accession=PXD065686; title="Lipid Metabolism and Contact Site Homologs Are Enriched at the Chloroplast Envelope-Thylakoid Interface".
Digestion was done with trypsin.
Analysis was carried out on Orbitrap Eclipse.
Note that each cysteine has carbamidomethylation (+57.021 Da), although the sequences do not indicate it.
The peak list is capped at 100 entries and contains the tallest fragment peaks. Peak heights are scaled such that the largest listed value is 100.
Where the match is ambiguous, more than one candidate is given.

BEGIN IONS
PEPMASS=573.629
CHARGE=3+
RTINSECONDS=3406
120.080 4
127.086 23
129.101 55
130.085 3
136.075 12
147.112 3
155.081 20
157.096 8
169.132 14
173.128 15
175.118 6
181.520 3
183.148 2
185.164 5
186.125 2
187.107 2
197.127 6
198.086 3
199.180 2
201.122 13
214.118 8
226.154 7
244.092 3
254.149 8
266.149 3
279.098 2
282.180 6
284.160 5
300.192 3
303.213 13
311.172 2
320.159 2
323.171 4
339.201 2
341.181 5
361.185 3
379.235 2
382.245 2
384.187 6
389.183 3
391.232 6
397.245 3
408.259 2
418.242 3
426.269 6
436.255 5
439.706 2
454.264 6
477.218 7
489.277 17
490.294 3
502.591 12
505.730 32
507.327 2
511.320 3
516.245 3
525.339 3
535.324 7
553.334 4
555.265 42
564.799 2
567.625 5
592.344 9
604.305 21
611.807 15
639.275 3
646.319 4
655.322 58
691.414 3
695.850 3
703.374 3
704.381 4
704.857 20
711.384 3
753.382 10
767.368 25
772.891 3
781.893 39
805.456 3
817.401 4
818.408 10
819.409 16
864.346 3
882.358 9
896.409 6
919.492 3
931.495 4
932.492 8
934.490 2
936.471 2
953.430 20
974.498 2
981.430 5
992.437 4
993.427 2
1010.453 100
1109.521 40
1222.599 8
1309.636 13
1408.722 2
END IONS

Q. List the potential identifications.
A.
- GVGPVSLVGGEYDADRK | 0.99

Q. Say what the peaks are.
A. 127.086: GP-28 internal; 129.101: a2; 130.085: y1-17; 136.075: Imm-Y; 147.112: y1; 155.081: GP internal; 157.096: b2; 169.132: PV-28 internal; 173.128: SL-28 internal; 186.125: a3; 187.107: VS internal; 197.127: PV internal; 201.122: SL internal; 214.118: b3; 244.092: GGE internal; 254.149: VGP internal; 266.149: PVS-18 internal; 279.098: YD internal; 282.180: VSL-18 internal; 284.160: PVS internal; 300.192: VSL internal; 303.213: y2; 311.172: b4; 341.181: GPVS internal; 384.187: y6^2; 397.245: PVSL internal; 418.242: y3; 439.706: y7-18^2; 477.218: y8^2; 489.277: y4; 502.591: y14^3; 505.730: y9^2; 553.334: PVSLVG internal; 555.265: y10^2; 567.625: parent-18^3; 592.344: b7-18; 604.305: y5; 611.807: y11^2; 646.319: y12-18^2; 655.322: y12^2; 691.414: b8-18; 695.850: y13-18^2; 704.857: y13^2; 753.382: y14^2; 767.368: y6; 772.891: y15-18^2; 781.893: y15^2; 805.456: b10-18; 896.409: y7; 934.490: b11-18; 953.430: y8; 992.437: y9-18; 993.427: y9-17; 1010.453: y9; 1109.521: y10; 1222.599: y11; 1309.636: y12